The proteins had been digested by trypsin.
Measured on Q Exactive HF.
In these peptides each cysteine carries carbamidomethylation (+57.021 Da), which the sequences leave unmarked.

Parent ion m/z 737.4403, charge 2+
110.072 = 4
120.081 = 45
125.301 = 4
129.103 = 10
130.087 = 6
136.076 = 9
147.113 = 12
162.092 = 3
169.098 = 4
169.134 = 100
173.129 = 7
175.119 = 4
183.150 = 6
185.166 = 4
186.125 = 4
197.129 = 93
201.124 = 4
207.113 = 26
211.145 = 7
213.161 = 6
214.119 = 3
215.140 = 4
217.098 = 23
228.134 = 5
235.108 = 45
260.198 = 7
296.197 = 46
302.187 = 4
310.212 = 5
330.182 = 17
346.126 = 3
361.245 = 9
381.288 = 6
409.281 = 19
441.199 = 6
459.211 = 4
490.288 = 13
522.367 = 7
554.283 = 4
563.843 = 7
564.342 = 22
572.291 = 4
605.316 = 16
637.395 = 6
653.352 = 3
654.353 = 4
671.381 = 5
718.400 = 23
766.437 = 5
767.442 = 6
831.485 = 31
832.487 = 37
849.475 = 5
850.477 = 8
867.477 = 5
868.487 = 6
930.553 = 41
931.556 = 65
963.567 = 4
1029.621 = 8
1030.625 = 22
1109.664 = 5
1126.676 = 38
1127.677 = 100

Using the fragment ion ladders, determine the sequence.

For the precursor at m/z 737.4403 in charge state 2+, the neutral mass is 1472.866 Da.

y fragments, read from the C-terminus, starting with one water and one proton (19.018):
y1 147.113: +128.095 = K
y2 260.198: +113.085 = L/I
y3 361.245: +101.047 = T
y4 490.288: +129.043 = E
y5 605.316: +115.028 = D
y6 718.400: +113.084 = L/I
y7 831.485: +113.085 = L/I
y8 930.553: +99.068 = V
y9 1029.621: +99.068 = V
y10 1126.676: +97.055 = P
From the end of the y ladder to the whole peptide (MH+): 347.20 = residues not identified by this step

That gives <gap 347.20>PVVLLDETLK; these steps do not settle the rest. Any L could be I.

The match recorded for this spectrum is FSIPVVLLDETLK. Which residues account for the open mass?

The gap of 347.20 is FSI, calculated 347.185.
Whole peptide: calculated 1472.849 Da, measured 1472.866.

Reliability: almost certain, 99%
Identified fragments:
296.197,PVV internal
235.108,b2+
120.081,imm F
930.553,y8+
1126.676,y10+
831.485,y7+
207.113,a2+
718.400,y6+
217.098,b2-H2O+
409.281,IPVV internal
330.182,b3-H2O+
605.316,y5+
490.288,y4+
147.113,y1+
129.103,y1-H2O+
361.245,y3+
1029.621,y9+
260.198,y2+
563.843,y10++
522.367,PVVLL internal
637.395,PVVLLD internal
130.087,y1-NH3+
310.212,IPV internal
459.211,LDET internal
346.126,DET internal